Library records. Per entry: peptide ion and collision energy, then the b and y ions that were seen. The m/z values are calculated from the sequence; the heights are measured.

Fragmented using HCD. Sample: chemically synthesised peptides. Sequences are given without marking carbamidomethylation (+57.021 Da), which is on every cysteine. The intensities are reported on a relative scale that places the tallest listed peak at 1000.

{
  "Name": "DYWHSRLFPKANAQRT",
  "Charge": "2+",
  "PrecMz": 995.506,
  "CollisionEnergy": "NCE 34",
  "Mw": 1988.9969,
  "peakList": [[276.167, 120, "y2"], [279.098, 102, "b2"], [475.262, 91, "y4"], [589.305, 151, "y5"], [602.236, 268, "b4"], [660.342, 137, "y6"], [689.268, 147, "b5"], [763.421, 102, "y13^2"], [845.369, 309, "b6"], [885.490, 610, "y8"], [935.977, 130, "b15^2"], [937.992, 1000, "y15^2"]]
}

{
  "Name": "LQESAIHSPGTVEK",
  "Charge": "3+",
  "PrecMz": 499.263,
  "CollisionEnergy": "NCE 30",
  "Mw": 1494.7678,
  "peakList": [[147.113, 246, "y1"], [242.150, 441, "b2"], [276.155, 110, "y2"], [315.676, 60, "y6^2"], [371.193, 35, "b3"], [375.224, 26, "y3"], [390.206, 54, "b7^2"], [427.722, 289, "y8^2"], [458.225, 34, "b4"], [476.271, 99, "y4"], [484.264, 168, "y9^2"], [519.783, 109, "y10^2"], [529.262, 86, "b5"], [533.293, 239, "y5"], [561.283, 46, "b11^2"], [563.299, 356, "y11^2"], [627.820, 1000, "y12^2"], [630.346, 412, "y6"], [675.338, 39, "b13^2"], [691.849, 376, "y13^2"], [717.378, 402, "y7"], [854.437, 304, "y8"], [967.521, 58, "y9"]]
}

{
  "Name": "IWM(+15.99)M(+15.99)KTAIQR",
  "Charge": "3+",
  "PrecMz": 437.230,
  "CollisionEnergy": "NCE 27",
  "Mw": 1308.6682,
  "peakList": [[175.119, 58, "y1"], [294.677, 12, "y5^2"], [300.171, 74, "b2"], [303.178, 63, "y2"], [358.724, 17, "y6^2"], [412.196, 13, "b6^2"], [416.262, 98, "y3"], [432.242, 67, "y7^2"], [447.206, 10, "b3"], [447.714, 11, "b7^2"], [487.299, 143, "y4"], [505.760, 483, "y8^2"], [588.346, 161, "y5"], [594.241, 10, "b4"], [598.799, 1000, "y9^2"], [716.441, 70, "y6"], [863.477, 56, "y7"]]
}

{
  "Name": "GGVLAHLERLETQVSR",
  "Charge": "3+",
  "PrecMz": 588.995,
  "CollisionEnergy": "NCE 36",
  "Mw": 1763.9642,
  "peakList": [[115.050, 5, "b2"], [175.119, 97, "y1"], [214.119, 270, "b3"], [262.151, 30, "y2"], [327.203, 45, "b4"], [361.219, 28, "y3"], [398.240, 19, "b5"], [467.267, 11, "b9^2"], [489.278, 32, "y4"], [494.780, 96, "y8^2"], [535.299, 19, "b6"], [559.302, 183, "y9^2"], [588.330, 17, "b11^2"], [590.326, 114, "y5"], [615.844, 489, "y10^2"], [638.854, 7, "b12^2"], [648.383, 9, "b7"], [684.373, 690, "y11^2"], [702.883, 9, "b13^2"], [719.368, 47, "y6"], [719.892, 1000, "y12^2"], [776.434, 589, "y13^2"], [777.425, 127, "b8"], [825.968, 28, "y14^2"], [832.452, 78, "y7"]]
}

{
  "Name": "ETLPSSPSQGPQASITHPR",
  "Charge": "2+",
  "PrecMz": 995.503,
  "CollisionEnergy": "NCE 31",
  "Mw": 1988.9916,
  "peakList": [[175.119, 25, "y1"], [231.098, 54, "b2"], [272.172, 326, "y2"], [344.182, 29, "b3"], [409.231, 98, "y3"], [510.278, 123, "y4"], [532.286, 6, "y10^2"], [596.315, 20, "y11^2"], [615.298, 11, "b6"], [623.362, 34, "y5"], [639.831, 9, "y12^2"], [688.357, 296, "y13^2"], [710.394, 99, "y6"], [731.873, 142, "y14^2"], [775.390, 19, "y15^2"], [781.432, 63, "y7"], [823.916, 1000, "y16^2"], [880.458, 156, "y17^2"], [927.442, 10, "b9"], [930.982, 10, "y18^2"], [1006.543, 140, "y9"], [1063.564, 280, "y10"], [1191.623, 51, "y11"], [1278.655, 51, "y12"], [1280.612, 8, "b13"], [1375.708, 307, "y13"], [1462.740, 33, "y14"], [1549.772, 30, "y15"], [1646.824, 55, "y16"], [1718.834, 10, "b17"]]
}

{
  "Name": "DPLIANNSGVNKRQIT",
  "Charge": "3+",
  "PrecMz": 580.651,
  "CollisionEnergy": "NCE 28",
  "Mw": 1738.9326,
  "peakList": [[120.066, 8, "y1"], [213.087, 131, "b2"], [233.150, 3, "y2"], [323.206, 1, "y5^2"], [326.171, 333, "b3"], [361.208, 2, "y3"], [380.227, 4, "y6^2"], [439.255, 76, "b4"], [458.272, 6, "y8^2"], [501.788, 12, "y9^2"], [510.292, 29, "b5"], [517.309, 16, "y4"], [558.810, 33, "y10^2"], [615.831, 160, "y11^2"], [624.335, 2, "b6"], [645.404, 7, "y5"], [651.350, 1000, "y12^2"], [690.373, 4, "b13^2"], [707.892, 649, "y13^2"], [738.378, 2, "b7"], [759.447, 20, "y6"], [764.434, 245, "y14^2"], [812.960, 6, "y15^2"], [858.516, 3, "y7"], [915.537, 14, "y8"], [1002.569, 9, "y9"], [1116.612, 3, "y10"], [1301.692, 2, "y12"]]
}

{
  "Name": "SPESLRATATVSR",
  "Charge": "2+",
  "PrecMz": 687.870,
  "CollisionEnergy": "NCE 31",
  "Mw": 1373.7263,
  "peakList": [[175.119, 460, "y1"], [185.092, 147, "b2"], [262.151, 38, "y2"], [314.135, 131, "b3"], [401.167, 48, "b4"], [487.791, 35, "y9^2"], [507.764, 61, "b10^2"], [531.307, 1000, "y10^2"], [533.304, 114, "y5"], [595.828, 186, "y11^2"], [600.815, 46, "b12^2"], [634.352, 145, "y6"], [644.354, 159, "y12^2"], [670.352, 490, "b6"], [705.389, 421, "y7"], [913.474, 63, "b9"], [1014.521, 163, "b10"], [1113.590, 257, "b11"], [1200.622, 300, "b12"]]
}

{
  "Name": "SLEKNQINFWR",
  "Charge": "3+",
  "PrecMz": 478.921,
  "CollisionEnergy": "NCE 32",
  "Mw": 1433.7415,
  "peakList": [[175.119, 139, "y1"], [201.123, 192, "b2"], [254.637, 8, "y3^2"], [286.656, 7, "b5^2"], [311.658, 3, "y4^2"], [330.166, 25, "b3"], [350.685, 29, "b6^2"], [361.198, 157, "y2"], [368.200, 3, "y5^2"], [458.261, 26, "b4"], [508.267, 291, "y3"], [553.299, 95, "y8^2"], [572.304, 67, "b5"], [617.820, 96, "y9^2"], [622.310, 1000, "y4"], [674.362, 14, "y10^2"], [700.362, 220, "b6"], [735.394, 178, "y5"], [813.446, 9, "b7"], [863.452, 105, "y6"], [977.495, 206, "y7"], [1105.590, 4, "y8"]]
}

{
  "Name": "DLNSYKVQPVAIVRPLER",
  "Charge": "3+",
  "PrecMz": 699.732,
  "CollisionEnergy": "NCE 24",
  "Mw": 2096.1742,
  "peakList": [[229.118, 127, "b2"], [343.161, 112, "b3"], [430.193, 148, "b4"], [514.298, 29, "y4"], [575.359, 222, "y10^2"], [593.257, 58, "b5"], [608.322, 63, "b11^2"], [639.388, 382, "y11^2"], [670.399, 26, "y5"], [688.922, 1000, "y12^2"], [752.970, 691, "y13^2"], [792.449, 23, "b14^2"], [820.420, 77, "b7"], [834.501, 337, "y14^2"], [878.017, 247, "y15^2"], [935.039, 143, "y16^2"], [948.479, 54, "b8"], [962.039, 222, "b17^2"]]
}

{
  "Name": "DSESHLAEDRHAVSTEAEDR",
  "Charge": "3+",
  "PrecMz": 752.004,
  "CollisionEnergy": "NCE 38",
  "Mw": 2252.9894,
  "peakList": [[175.119, 772, "y1"], [203.066, 123, "b2"], [290.146, 478, "y2"], [332.109, 52, "b3"], [419.141, 22, "b4"], [490.226, 236, "y4"], [556.200, 308, "b5"], [557.760, 60, "y10^2"], [570.749, 22, "b10^2"], [619.268, 51, "y5"], [635.810, 497, "y11^2"], [639.279, 66, "b11^2"], [669.284, 166, "b6"], [674.797, 90, "b12^2"], [693.324, 291, "y12^2"], [720.316, 93, "y6"], [724.332, 19, "b13^2"], [740.321, 73, "b7"], [757.845, 138, "y13^2"], [793.364, 1000, "y14^2"], [807.348, 401, "y7"], [849.906, 915, "y15^2"], [869.364, 51, "b8"], [882.893, 31, "b16^2"], [906.416, 255, "y8"], [918.435, 323, "y16^2"], [961.951, 208, "y17^2"], [977.453, 199, "y9"], [984.391, 20, "b9"], [1026.473, 61, "y18^2"], [1114.512, 223, "y10"]]
}

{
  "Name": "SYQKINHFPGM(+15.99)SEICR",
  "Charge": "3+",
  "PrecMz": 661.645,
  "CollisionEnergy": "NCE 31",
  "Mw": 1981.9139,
  "peakList": [[175.119, 59, "y1"], [251.103, 158, "b2"], [335.150, 41, "y2"], [379.161, 79, "b3"], [436.225, 433, "b7^2"], [448.234, 86, "y3"], [483.213, 912, "y8^2"], [509.759, 155, "b8^2"], [556.747, 147, "y9^2"], [577.276, 61, "y4"], [620.340, 65, "b5"], [625.276, 51, "y10^2"], [664.308, 157, "y5"], [682.298, 63, "y11^2"], [734.383, 106, "b6"], [738.840, 129, "y12^2"], [802.887, 241, "y13^2"], [811.344, 68, "y6"], [866.917, 105, "y14^2"], [868.365, 172, "y7"], [871.442, 369, "b7"], [965.418, 1000, "y8"], [1018.510, 262, "b8"], [1112.486, 88, "y9"]]
}

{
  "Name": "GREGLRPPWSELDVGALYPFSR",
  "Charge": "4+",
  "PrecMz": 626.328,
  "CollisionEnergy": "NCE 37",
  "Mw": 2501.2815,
  "peakList": [[175.119, 98, "y1"], [253.640, 168, "y4^2"], [262.151, 45, "y2"], [335.171, 22, "y5^2"], [409.219, 90, "y3"], [506.272, 773, "y4"], [568.802, 29, "b10^2"], [633.323, 136, "b11^2"], [669.336, 352, "y5"], [689.865, 54, "b12^2"], [747.378, 1000, "b13^2"], [782.420, 121, "y6"], [796.913, 42, "b14^2"], [825.423, 491, "b15^2"], [853.457, 50, "y7"], [860.942, 382, "b16^2"], [910.478, 78, "y8"], [917.484, 93, "b17^2"]]
}